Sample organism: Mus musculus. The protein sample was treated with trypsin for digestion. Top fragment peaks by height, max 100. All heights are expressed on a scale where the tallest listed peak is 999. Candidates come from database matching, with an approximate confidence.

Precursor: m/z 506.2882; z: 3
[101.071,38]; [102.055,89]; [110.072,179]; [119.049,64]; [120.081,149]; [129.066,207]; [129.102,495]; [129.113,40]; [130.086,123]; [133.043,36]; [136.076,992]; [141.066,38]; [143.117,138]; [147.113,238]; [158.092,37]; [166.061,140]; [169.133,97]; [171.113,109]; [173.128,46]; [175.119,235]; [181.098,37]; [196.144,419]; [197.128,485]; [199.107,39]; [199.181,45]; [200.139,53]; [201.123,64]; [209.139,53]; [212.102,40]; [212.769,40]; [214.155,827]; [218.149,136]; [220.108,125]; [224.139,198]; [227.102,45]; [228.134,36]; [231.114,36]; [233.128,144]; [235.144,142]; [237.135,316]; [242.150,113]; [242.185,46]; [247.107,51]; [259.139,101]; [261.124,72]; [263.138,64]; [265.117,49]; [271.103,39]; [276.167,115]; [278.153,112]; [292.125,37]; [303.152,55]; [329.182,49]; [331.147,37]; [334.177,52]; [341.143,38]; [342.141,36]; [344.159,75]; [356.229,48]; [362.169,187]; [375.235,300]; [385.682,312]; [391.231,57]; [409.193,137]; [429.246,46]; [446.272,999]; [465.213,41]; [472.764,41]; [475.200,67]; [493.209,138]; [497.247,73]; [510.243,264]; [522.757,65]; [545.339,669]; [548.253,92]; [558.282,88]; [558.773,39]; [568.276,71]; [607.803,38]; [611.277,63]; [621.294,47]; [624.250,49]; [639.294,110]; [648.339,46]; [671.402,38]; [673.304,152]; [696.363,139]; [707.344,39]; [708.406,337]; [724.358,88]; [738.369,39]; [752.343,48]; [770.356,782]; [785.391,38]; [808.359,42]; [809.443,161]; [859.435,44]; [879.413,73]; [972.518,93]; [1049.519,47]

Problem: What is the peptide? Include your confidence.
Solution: IKNPEGGLYVAVTR (confidence 99%)

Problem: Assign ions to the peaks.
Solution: imm E at 102.06, imm R at 129.11, imm Y at 136.08, y1-NH3 at 158.09, y1 at 175.12, internal GGL at 228.13, b2 at 242.19, y2-NH3 at 259.14, y2 at 276.17, internal GLY at 334.18, internal NPE at 341.14, b3 at 356.23, y3 at 375.24, y4-NH3 at 429.25, y4 at 446.27, y5 at 545.34, b7 at 696.36, y6 at 708.41, b9 at 972.52
Probable second peptide in the scan: QIPYTMMK (2+, m/z 506.25): y1 at 147.11, b2 at 242.15, y2 at 278.15, y3 at 409.19, y4 at 510.24, y5 at 673.30, y6 at 770.36